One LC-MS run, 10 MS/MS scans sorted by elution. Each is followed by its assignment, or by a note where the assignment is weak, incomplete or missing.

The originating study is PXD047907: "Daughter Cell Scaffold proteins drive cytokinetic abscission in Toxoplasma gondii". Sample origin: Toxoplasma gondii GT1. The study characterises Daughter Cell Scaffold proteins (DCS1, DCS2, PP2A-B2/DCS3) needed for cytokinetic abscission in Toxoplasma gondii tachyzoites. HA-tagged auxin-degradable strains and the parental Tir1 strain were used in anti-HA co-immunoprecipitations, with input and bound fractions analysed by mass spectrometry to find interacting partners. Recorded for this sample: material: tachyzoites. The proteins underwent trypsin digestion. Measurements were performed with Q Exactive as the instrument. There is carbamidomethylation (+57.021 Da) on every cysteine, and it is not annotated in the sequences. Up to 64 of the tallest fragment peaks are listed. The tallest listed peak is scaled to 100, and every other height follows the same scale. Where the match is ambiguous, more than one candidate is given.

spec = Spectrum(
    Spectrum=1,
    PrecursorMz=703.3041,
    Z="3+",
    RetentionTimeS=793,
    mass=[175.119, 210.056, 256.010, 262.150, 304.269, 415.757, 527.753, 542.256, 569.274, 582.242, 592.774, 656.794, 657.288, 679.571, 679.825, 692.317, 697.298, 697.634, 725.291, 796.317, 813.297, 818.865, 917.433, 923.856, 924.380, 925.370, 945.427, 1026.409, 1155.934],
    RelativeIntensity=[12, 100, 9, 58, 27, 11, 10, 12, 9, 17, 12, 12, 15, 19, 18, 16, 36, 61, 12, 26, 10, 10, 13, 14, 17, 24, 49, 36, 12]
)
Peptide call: REGESEVSAHTEASCTDSR (prob. 90%)
Modified residues: only the fixed ones
Precursor mass error: +1.5 ppm
Matched intensity: 55%
From protein: Uncharacterized protein (TGGT1_254570, S7VVM5)
Annotation:
mz,ion
175.119,y1
262.150,y2
582.242,y10(2+)
656.794,b12(2+)
692.317,b13(2+)
697.298,precursor-18(3+)
697.634,precursor-17(3+)
725.291,y6
796.317,y7
917.433,a9
925.370,y8
945.427,b9
1026.409,y9

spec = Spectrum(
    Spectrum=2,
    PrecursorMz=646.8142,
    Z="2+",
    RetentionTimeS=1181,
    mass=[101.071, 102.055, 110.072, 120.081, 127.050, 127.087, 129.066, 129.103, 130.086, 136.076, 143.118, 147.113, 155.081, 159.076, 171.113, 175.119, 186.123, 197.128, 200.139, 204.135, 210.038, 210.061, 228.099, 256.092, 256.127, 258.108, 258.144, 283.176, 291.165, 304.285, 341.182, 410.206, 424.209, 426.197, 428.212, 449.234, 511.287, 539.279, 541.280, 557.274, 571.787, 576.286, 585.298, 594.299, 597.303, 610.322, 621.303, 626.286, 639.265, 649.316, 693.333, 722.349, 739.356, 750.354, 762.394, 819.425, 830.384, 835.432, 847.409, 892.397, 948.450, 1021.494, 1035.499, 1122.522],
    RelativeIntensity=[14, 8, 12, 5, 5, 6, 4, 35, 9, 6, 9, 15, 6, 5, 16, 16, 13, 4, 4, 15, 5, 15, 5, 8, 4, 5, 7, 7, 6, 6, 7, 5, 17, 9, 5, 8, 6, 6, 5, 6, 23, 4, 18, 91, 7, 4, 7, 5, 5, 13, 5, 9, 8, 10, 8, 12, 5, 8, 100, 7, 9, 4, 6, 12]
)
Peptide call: VASSTPGASCSLR (prob. 99%)
Modified residues: only the fixed ones
Precursor mass error: -4.0 ppm
Matched intensity: 31%
From protein: POPLD (NUC188) domain-containing protein (TGGT1_254730, S7VVP9)
Annotation:
mz,ion
143.118,a2
171.113,b2
175.119,y1
256.127,internal-TPG
258.144,b3
424.209,y8(2+)
428.212,b5-18
693.333,y6
750.354,y7
830.384,y8-17
847.409,y8
948.450,y9
1035.499,y10
1122.522,y11

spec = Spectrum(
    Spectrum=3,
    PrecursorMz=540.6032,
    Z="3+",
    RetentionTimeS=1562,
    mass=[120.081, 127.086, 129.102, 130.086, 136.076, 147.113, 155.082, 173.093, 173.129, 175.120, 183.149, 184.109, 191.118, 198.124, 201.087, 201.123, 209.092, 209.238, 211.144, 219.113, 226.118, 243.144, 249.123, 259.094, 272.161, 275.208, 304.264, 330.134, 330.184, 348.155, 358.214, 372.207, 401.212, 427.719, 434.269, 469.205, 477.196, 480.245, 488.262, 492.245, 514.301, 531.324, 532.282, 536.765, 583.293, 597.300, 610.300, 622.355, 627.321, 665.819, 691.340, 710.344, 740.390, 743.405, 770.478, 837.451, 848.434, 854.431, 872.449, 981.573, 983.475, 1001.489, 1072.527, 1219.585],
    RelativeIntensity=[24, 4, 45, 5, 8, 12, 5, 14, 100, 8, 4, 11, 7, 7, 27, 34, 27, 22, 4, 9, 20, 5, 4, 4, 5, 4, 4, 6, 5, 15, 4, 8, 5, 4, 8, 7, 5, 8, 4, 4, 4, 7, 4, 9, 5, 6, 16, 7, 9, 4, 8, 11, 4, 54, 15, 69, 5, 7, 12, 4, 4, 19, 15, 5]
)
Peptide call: SLAEFAEEPDQQKK (prob. 99%)
Modified residues: none
Precursor mass error: +2.4 ppm
Matched intensity: 62%
From protein: HEAT repeat-containing protein (TGGT1_231600, A0A125YHR1)
Annotation:
mz,ion
120.081,imm. F
129.102,y1-18
130.086,y1-17
147.113,y1
173.093,internal-AE-28
173.129,a2
191.118,internal-FA-28
201.087,internal-AE
201.123,b2
219.113,internal-FA
259.094,internal-EE
272.161,b3
275.208,y2
348.155,internal-AEF
372.207,y6(2+)
427.719,y7-18(2+)
469.205,internal-PDQQ
477.196,internal-EFAE
492.245,y8-18(2+)
514.301,y4-17
531.324,y4
536.765,y9(2+)
597.300,internal-PDQQK
610.300,y10(2+)
665.819,y11-18(2+)
710.344,y12(2+)
743.405,y6
854.431,y7-18
872.449,y7
983.475,y8-18
1001.489,y8
1072.527,y9
1219.585,y10

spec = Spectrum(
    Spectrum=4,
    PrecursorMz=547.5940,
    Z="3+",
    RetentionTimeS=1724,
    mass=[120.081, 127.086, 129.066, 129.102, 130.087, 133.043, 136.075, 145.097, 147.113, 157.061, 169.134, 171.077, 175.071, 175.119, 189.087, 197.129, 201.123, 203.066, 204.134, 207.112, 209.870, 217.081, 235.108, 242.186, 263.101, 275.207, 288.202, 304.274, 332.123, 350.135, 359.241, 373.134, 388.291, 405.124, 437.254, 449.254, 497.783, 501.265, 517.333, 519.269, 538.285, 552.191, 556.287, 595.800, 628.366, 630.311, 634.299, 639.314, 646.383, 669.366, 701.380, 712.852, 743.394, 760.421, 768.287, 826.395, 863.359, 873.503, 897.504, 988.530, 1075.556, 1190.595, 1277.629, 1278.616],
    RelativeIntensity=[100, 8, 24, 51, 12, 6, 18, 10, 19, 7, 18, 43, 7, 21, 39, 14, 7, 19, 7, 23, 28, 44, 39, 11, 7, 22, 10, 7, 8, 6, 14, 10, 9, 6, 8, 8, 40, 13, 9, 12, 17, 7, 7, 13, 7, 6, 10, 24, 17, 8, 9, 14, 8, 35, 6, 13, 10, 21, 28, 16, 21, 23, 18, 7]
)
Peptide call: TDFSDSDLNEEIKK (prob. 99%)
Modified residues: none
Precursor mass error: +1.5 ppm
Matched intensity: 62%
From protein: HEAT repeat-containing protein (TGGT1_229180, S7V226)
Annotation:
mz,ion
120.081,imm. F
129.102,y1-18
130.087,y1-17
147.113,y1
175.071,internal-SD-28
189.087,a2
203.066,internal-SD
207.112,internal-FS-28
217.081,b2
235.108,internal-FS
242.186,internal-IK
263.101,internal-DF
275.207,y2
332.123,internal-DFS-18
350.135,internal-DFS
373.134,internal-NEE
388.291,y3
405.124,internal-SDSD
437.254,y7(2+)
517.333,y4
538.285,y9(2+)
595.800,y10(2+)
628.366,y5-18
630.311,y11-18(2+)
639.314,y11(2+)
646.383,y5
712.852,y12(2+)
743.394,y6-17
760.421,y6
873.503,y7
988.530,y8
1075.556,y9
1190.595,y10
1277.629,y11

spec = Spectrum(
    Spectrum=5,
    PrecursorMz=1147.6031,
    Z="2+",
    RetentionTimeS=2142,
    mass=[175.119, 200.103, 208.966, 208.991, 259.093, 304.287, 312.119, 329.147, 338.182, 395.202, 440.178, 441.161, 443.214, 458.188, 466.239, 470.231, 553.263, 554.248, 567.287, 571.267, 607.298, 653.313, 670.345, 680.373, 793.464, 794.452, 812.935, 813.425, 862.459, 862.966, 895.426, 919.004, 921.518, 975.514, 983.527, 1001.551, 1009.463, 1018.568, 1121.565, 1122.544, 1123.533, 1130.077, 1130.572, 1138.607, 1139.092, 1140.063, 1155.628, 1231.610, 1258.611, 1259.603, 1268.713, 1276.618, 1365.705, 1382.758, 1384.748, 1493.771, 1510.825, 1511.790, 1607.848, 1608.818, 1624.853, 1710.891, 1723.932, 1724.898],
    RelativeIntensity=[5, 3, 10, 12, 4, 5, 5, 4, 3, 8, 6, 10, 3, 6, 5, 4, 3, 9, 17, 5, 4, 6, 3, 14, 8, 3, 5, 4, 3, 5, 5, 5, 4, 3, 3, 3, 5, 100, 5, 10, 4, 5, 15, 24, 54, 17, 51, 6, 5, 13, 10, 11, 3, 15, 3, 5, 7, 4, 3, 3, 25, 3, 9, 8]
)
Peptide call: QAEELVNQNIHPQIITAGYR (prob. 99%)
Modified residues: none
Precursor mass error: +4.4 ppm
Matched intensity: 82%
From protein: CCT-beta (TGGT1_243710, S7UFS3)
Annotation:
mz,ion
175.119,y1
200.103,b2
259.093,internal-EE
312.119,b3-17
329.147,b3
338.182,y2
395.202,y3
440.178,b4-18
441.161,b4-17
443.214,internal-AEEL
458.188,b4
466.239,y4
553.263,b5-18
554.248,b5-17
567.287,y5
571.267,b5
653.313,b6-17
670.345,b6
680.373,y6
793.464,y7
812.935,y14(2+)
862.459,y15(2+)
862.966,y15(2+) M+1
895.426,b8-17
919.004,y16(2+)
921.518,y8
983.527,y17(2+)
1001.551,y9-17
1009.463,b9-17
1018.568,y9
1121.565,b10-18
1122.544,b10-17
1138.607,precursor-18(2+)
1139.092,precursor-17(2+)
1155.628,y10
1258.611,b11-18
1259.603,b11-17
1268.713,y11
1276.618,b11
1382.758,y12
1493.771,y13-17
1510.825,y13
1607.848,y14-17
1624.853,y14
1710.891,b15-17
1723.932,y15

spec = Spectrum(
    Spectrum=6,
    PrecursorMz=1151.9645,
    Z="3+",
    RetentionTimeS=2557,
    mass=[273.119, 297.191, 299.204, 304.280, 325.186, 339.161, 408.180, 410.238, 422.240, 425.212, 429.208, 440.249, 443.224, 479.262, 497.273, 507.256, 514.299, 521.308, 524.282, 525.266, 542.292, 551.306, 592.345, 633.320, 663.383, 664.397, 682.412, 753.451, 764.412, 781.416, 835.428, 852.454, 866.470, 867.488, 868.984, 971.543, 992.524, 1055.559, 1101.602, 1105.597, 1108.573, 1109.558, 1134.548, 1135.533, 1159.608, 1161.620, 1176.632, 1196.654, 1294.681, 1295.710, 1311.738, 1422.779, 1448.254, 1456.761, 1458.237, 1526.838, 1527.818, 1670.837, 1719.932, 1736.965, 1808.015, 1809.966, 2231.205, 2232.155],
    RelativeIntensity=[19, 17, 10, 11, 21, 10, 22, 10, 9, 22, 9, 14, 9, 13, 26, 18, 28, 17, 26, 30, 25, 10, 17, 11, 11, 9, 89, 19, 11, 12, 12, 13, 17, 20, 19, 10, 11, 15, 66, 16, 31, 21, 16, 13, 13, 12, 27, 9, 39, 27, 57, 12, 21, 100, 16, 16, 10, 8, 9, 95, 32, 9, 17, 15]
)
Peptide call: GVSQGLPGGLPVAATNNLAPLSQPLPHNAPPVEIK (prob. 90%)
Modified residues: none
Precursor mass error: -1.8 ppm
Matched intensity: 50%
From protein: RNA recognition motif-containing protein (TGGT1_268200, A0A125YJ74)
Annotation:
mz,ion
273.119,internal-SQG
325.186,internal-GLPG
422.240,internal-PGGLP
429.208,b5
440.249,internal-PVAAT
443.224,internal-TNNL
514.299,a6
521.308,internal-PGGLPV
524.282,b6-18
525.266,b6-17
542.292,b6
551.306,y10(2+)
664.397,y6-18
682.412,y6
753.451,y7
866.470,b10
867.488,y8
868.984,y16(2+)
1101.602,y10
1196.654,y23(2+)
1311.738,y12
1422.779,y13-17
1526.838,y14
1719.932,y16-17
1736.965,y16
1808.015,y17

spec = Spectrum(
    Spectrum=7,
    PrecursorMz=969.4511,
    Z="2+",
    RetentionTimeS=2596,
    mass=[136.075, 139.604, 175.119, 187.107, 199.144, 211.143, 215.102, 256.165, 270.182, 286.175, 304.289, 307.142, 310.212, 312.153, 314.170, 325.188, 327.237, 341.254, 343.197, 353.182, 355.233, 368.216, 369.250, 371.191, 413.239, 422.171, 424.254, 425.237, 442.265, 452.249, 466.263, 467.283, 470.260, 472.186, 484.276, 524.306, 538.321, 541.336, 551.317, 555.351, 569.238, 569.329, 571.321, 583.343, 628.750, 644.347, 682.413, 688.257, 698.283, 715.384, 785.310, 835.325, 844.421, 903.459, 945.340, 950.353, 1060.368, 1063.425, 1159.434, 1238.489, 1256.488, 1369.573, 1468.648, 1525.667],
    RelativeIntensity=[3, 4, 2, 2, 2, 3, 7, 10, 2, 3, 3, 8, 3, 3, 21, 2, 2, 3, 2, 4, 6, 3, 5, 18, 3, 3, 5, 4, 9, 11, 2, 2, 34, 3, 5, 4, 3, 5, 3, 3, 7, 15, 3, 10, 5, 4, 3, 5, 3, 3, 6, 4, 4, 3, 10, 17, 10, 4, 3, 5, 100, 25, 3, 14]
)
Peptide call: VDVVGVIPVDCSEFDCK (prob. 99%)
Modified residues: only the fixed ones
Precursor mass error: -1.8 ppm
Matched intensity: 78%
From protein: Immune mapped protein 2 N-terminal domain-containing protein (TGGT1_227030, S7W5S9)
Annotation:
mz,ion
187.107,a2
199.144,internal-VV
211.143,internal-IP
215.102,b2
256.165,internal-VVG
270.182,internal-GVI
286.175,a3
307.142,y2
310.212,internal-VIP
312.153,internal-PVD
314.170,b3
355.233,internal-VVGV
369.250,internal-VGVI
371.191,internal-DVVG
413.239,b4
422.171,y3
425.237,internal-IPVD
442.265,a5
452.249,b5-18
470.260,b5
472.186,internal-PVDC
541.336,a6
551.317,b6-18
569.238,y4
569.329,b6
628.750,y10(2+)
682.413,b7
688.257,internal-PVDCSE
698.283,y5
785.310,y6
945.340,y7
1060.368,y8
1159.434,y9
1238.489,y10-18
1256.488,y10
1369.573,y11
1468.648,y12
1525.667,y13

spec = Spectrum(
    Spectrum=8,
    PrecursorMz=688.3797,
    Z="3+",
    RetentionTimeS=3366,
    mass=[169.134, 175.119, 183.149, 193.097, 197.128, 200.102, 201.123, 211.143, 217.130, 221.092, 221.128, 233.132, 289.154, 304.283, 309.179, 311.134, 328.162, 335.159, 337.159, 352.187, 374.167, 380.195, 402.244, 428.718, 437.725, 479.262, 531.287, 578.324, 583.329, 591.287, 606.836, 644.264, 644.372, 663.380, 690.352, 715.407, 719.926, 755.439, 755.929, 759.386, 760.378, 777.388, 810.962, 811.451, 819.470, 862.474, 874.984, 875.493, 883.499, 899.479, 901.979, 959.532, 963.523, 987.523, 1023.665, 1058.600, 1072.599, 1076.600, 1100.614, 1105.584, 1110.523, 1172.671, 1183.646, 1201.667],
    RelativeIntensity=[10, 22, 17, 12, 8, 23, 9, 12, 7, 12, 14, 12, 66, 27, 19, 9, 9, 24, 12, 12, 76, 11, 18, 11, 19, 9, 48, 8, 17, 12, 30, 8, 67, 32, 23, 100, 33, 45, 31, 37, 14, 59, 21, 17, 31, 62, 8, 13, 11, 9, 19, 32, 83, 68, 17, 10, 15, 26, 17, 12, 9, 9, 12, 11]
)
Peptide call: ARDFTVSPLLTFALENLR (prob. 99%)
Modified residues: none
Precursor mass error: -1.9 ppm
Matched intensity: 51%
From protein: Uncharacterized protein (TGGT1_269620, S7WDN8)
Annotation:
mz,ion
175.119,y1
183.149,internal-PL-28
201.123,internal-TV
211.143,internal-PL
380.195,b7-18(2+)
402.244,y3
428.718,b8-18(2+)
437.725,b8(2+)
531.287,y4
591.287,b5
644.372,y5
690.352,b6
715.407,y6
759.386,b7-18
777.388,b7
862.474,y7
959.532,a9
963.523,y8
987.523,b9
1058.600,y9-18
1076.600,y9
1100.614,b10
1172.671,y10-17
1183.646,b11-18
1201.667,b11

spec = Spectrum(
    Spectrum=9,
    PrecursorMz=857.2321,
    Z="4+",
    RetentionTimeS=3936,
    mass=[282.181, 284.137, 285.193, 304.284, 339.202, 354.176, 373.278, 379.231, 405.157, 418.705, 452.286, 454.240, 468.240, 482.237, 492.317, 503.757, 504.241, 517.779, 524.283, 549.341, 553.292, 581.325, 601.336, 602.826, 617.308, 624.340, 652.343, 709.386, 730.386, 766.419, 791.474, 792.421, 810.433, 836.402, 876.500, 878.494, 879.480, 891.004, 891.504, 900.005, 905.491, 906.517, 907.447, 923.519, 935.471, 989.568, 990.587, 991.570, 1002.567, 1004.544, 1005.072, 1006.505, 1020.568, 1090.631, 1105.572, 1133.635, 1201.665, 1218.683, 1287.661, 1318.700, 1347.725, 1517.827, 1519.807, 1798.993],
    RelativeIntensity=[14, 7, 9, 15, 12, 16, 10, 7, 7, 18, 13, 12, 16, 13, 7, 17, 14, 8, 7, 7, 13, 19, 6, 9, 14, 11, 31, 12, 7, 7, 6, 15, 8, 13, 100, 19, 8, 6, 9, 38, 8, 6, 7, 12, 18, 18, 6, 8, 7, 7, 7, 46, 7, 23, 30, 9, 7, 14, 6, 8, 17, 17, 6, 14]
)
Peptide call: VAPQQGAPWAVVGGVPIPALGLEQTLPCFVLLK (prob. 90%)
Modified residues: only the fixed ones
Precursor mass error: +1.4 ppm
Matched intensity: 64%
From protein: Coatomer subunit gamma (TGGT1_273370, S7V3E5)
Annotation:
mz,ion
282.181,internal-IPA
284.137,internal-PW
339.202,internal-PALG
354.176,internal-PQQ
373.278,y3
379.231,internal-PIPA
405.157,internal-PCF
452.286,internal-PALGL
454.240,internal-PWAV
492.317,internal-PIPAL
524.283,b5
581.325,internal-PALGLE
601.336,y10-17(2+)
617.308,internal-PCFVL
624.340,a7
652.343,b7
730.386,internal-PCFVLL
876.500,y7
891.004,y16-18(2+)
891.504,y16-17(2+)
900.005,y16(2+)
935.471,b9
989.568,y8
1005.072,y18(2+)
1006.505,b10
1090.631,y9
1105.572,b11
1201.665,y10-17
1218.683,y10
1318.700,b14
1347.725,y11
1517.827,y13
1798.993,y16

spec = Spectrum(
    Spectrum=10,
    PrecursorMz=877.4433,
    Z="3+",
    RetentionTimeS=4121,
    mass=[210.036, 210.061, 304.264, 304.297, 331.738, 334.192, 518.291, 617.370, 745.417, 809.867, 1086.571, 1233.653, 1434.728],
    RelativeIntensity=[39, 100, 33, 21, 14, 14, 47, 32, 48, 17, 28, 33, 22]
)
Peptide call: ATFADLYSSLQAEFNNLQVTLER (prob. 60%)
Annotation:
mz,ion
518.291,y4
745.417,y6
1233.653,y10